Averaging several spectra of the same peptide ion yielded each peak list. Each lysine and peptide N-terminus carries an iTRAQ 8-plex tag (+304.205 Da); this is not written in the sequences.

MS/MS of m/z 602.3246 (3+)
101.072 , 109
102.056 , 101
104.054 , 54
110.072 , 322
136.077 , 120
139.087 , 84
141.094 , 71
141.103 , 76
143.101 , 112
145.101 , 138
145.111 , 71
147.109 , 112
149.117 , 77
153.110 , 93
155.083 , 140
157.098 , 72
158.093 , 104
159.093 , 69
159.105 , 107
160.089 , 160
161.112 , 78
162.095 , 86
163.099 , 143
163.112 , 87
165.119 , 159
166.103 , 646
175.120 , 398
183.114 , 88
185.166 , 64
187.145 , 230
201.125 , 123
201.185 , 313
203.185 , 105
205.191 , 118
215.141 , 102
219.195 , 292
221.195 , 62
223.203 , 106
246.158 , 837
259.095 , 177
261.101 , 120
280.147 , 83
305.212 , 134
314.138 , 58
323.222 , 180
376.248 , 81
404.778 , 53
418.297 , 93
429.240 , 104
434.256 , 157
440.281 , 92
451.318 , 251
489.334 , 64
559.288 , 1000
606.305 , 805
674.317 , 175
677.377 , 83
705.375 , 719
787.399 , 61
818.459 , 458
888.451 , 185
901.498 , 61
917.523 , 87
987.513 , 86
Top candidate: EGDVLVTLDPTDAR
How sure: 99%
Also possible: none close
Calculated mass: 1803.9521 Da
Protein match: Multidrug export protein EmrA (emrA, P27303)
Taxon: Escherichia coli
Stretches of unproven order: G2-D3, P10-D12
Marked peaks:
y5	559.288
y2	246.158
b3	606.305
b4	705.375
b5	818.459
y1	175.120
int(TL-CO)	187.145
y8	888.451
y6	674.317
b1	434.256
tag ion	305.212
int(VT)	201.125
int(VTLD)	429.240
y1-NH3	158.093
int(TL)	215.141
immonium E	102.056
int(VT-H2O)	183.114
b6	917.523
y9	987.513
a4	677.377
y5++	280.147
y7	787.399
int(DPT)	314.138

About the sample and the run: Material from Escherichia coli was analysed. Frag. method: HCD.